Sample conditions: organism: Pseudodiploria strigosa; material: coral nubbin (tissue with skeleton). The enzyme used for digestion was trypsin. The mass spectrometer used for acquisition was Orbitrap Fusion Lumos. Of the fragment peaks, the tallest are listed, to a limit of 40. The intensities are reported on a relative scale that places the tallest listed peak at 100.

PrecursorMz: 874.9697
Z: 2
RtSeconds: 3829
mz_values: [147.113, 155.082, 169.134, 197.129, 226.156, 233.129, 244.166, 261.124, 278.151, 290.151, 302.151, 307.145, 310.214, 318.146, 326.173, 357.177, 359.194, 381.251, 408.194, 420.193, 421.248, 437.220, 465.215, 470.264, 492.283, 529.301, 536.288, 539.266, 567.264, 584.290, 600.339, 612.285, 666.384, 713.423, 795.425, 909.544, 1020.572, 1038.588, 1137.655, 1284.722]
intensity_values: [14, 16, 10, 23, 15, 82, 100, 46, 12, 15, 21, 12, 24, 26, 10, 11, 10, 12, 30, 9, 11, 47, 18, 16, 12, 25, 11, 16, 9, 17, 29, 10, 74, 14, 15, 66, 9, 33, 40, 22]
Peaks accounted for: 147.113 = y1; 244.166 = y2; 359.194 = y3; 529.301 = y5; 600.339 = y6; 713.423 = y7; 909.544 = y9; 1038.588 = y10; 1137.655 = y11; 1284.722 = y12; 302.151 = b3; 465.215 = b4; 612.285 = b5; 226.156 = y2-H2O; 1020.572 = y10-H2O; 437.220 = a4; 584.290 = a5; 155.082 = GP internal; 169.134 = PV-CO internal; 197.129 = PV internal; 233.129 = PY-CO internal; 261.124 = PY internal; 310.214 = PVI internal; 318.146 = GPY internal; 326.173 = VEP internal; 357.177 = AGLD internal; 381.251 = PVIA internal; 408.194 = PYF internal
Hits: {"FGPYFVEPVIAGLDPK": 0.99}
Precursor mass error: +3.6 ppm; Share of listed intensity explained: 79%; Backbone bonds with an ion: 11 of 15; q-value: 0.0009; Residues whose order the peaks leave open: F1-P3, P8-V9, G12-L13